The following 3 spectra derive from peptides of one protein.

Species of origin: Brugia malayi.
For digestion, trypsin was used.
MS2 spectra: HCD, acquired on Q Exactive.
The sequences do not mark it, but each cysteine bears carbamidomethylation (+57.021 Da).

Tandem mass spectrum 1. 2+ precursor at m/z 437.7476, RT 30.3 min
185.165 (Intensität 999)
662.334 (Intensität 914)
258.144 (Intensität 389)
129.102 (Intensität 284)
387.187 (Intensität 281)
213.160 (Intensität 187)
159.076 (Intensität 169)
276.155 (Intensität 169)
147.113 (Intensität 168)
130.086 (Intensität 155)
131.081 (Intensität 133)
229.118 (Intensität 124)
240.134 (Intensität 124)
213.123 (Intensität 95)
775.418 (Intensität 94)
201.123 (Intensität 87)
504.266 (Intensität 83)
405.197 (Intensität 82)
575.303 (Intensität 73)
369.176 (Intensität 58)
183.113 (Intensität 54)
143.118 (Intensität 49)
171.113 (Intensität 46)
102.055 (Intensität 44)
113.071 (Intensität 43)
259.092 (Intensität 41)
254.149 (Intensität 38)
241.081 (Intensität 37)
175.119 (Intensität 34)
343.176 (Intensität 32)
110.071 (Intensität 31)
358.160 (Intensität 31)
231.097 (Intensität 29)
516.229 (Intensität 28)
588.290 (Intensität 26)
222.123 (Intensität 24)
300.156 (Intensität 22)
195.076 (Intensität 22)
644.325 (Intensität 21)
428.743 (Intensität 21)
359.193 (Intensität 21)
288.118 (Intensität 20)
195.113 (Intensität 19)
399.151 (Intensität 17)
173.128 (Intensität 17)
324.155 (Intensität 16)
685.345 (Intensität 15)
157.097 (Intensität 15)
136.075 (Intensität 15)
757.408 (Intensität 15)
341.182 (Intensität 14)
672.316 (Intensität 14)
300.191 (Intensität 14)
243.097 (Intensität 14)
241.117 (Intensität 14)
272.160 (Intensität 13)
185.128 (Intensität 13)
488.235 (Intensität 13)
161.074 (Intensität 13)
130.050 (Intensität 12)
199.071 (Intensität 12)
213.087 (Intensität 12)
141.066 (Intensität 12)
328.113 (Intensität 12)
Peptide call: VISAVEEK [0.99]
What each peak is:
- 147.113: y1 +K
- 276.155: y2 +E
- 405.197: y3 +E
- 504.266: y4 +V
- 575.303: y5 +A
- 662.334: y6 +S
- 775.418: y7 +I
- 213.160: b2 +VI
- 300.191: b3 +S
- 129.102: y1-H2O
- 130.086: y1-NH3
- 258.144: y2-H2O
- 387.187: y3-H2O
- 644.325: y6-H2O
- 757.408: y7-H2O
- 185.165: a2
- 428.743: prec-H2O++
- 131.081: int SA-CO
- 141.066: int SA-H2O
- 143.118: int AV-CO
- 159.076: int SA
- 171.113: int AV
- 173.128: int IS-CO
- 183.113: int IS-H2O
- 201.123: int IS
- 229.118: int VE
- 231.097: int EE-CO
- 241.081: int EE-H2O
- 254.149: int ISA-H2O
- 259.092: int EE
- 272.160: int ISA
- 300.156: int AVE
- 358.160: int VEE
- 102.055: imm E

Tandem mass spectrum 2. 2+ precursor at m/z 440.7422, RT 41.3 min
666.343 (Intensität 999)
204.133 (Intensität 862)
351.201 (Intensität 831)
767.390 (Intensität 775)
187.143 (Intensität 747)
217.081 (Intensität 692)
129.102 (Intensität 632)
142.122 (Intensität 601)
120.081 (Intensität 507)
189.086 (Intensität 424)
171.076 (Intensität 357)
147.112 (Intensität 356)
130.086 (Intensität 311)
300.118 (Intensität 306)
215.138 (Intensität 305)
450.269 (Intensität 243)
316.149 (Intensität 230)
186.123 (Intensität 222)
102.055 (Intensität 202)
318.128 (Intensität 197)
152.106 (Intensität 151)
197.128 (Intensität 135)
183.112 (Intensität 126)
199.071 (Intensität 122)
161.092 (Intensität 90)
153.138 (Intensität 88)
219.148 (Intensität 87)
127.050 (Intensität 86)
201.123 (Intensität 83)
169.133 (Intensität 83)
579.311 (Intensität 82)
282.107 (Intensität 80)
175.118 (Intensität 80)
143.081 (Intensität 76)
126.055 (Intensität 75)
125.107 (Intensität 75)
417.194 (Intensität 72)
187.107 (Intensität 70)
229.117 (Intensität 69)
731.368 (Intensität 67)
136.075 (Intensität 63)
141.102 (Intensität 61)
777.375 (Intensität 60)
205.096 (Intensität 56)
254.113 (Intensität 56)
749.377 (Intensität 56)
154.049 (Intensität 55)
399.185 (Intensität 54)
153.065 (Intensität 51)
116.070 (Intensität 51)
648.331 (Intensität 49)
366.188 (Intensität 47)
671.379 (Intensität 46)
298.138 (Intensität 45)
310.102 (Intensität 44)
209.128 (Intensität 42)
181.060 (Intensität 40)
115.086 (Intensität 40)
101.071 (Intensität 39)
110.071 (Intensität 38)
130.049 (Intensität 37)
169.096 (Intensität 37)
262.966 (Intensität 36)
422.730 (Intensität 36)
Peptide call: ITSEVFGK [0.99]
What each peak is:
- 147.112: y1 +K
- 204.133: y2 +G
- 351.201: y3 +F
- 450.269: y4 +V
- 579.311: y5 +E
- 666.343: y6 +S
- 767.390: y7 +T
- 215.138: b2 +IT
- 129.102: y1-H2O
- 130.086: y1-NH3
- 186.123: y2-H2O
- 187.107: y2-NH3
- 648.331: y6-H2O
- 749.377: y7-H2O
- 197.128: b2-H2O
- 187.143: a2
- 161.092: int TS-CO
- 171.076: int TS-H2O
- 189.086: int TS
- 199.071: int SE-H2O
- 201.123: int EV-CO
- 205.096: int FG
- 217.081: int SE
- 229.117: int EV
- 298.138: int SEV-H2O
- 300.118: int TSE-H2O
- 316.149: int SEV
- 318.128: int TSE
- 417.194: int TSEV
- 102.055: imm E
- 120.081: imm F

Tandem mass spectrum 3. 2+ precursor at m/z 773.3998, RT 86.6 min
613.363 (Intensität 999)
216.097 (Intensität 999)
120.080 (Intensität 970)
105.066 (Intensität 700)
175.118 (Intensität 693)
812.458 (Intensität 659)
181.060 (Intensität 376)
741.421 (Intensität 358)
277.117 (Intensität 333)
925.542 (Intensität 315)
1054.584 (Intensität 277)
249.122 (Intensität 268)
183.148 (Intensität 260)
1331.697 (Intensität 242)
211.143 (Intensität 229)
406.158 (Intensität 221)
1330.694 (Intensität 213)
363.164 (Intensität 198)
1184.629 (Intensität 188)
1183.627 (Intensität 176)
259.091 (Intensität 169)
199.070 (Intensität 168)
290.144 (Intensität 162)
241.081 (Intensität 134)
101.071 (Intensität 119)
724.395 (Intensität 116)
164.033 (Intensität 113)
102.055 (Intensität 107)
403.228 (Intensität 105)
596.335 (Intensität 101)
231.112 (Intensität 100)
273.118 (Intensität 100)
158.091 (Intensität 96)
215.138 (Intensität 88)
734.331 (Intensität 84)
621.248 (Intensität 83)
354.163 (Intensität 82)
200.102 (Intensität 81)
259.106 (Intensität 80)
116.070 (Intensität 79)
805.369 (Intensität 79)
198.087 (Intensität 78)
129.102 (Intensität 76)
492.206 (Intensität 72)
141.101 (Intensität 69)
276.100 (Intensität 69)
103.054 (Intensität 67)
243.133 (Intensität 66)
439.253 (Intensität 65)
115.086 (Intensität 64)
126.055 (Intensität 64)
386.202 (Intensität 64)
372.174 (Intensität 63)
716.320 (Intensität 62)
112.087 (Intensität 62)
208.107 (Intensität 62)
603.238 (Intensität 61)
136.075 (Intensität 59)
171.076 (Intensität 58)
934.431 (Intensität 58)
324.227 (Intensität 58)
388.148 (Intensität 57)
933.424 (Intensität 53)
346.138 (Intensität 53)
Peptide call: SQFEELAQPLLDR [0.99]
What each peak is:
- 175.118: y1 +R
- 290.144: y2 +D
- 403.228: y3 +L
- 613.363: y5 +PL
- 741.421: y6 +Q
- 812.458: y7 +A
- 925.542: y8 +L
- 1054.584: y9 +E
- 1183.627: y10 +E
- 1330.694: y11 +F
- 216.097: b2 +SQ
- 363.164: b3 +F
- 492.206: b4 +E
- 621.248: b5 +E
- 734.331: b6 +L
- 805.369: b7 +A
- 933.424: b8 +Q
- 158.091: y1-NH3
- 273.118: y2-NH3
- 386.202: y3-NH3
- 596.335: y5-NH3
- 724.395: y6-NH3
- 198.087: b2-H2O
- 199.070: b2-NH3
- 346.138: b3-NH3
- 603.238: b5-H2O
- 716.320: b6-H2O
- 183.148: int PL-CO
- 200.102: int AQ
- 211.143: int PL
- 215.138: int EL-CO
- 241.081: int EE-H2O
- 243.133: int EL
- 249.122: int FE-CO
- 259.091: int EE
- 259.106: int FE-H2O
- 277.117: int FE
- 324.227: int PLL
- 354.163: int EEL-H2O
- 372.174: int EEL
- 388.148: int FEE-H2O
- 406.158: int FEE
- 439.253: int PLLD
- 101.071: imm Q
- 102.055: imm E
- 112.087: imm R-NH3
- 120.080: imm F
- 934.431: b8 M+1
- 1184.629: y10 M+1
- 1331.697: y11 M+1

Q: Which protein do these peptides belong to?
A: BMA-HSP-110 (bma-hsp-110, A0A0K0IYH1).

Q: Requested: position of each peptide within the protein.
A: SQFEELAQPLLDR (306-318), ITSEVFGK (355-362), VISAVEEK (719-726).

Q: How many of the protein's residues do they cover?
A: 4% (29 of 817 residues).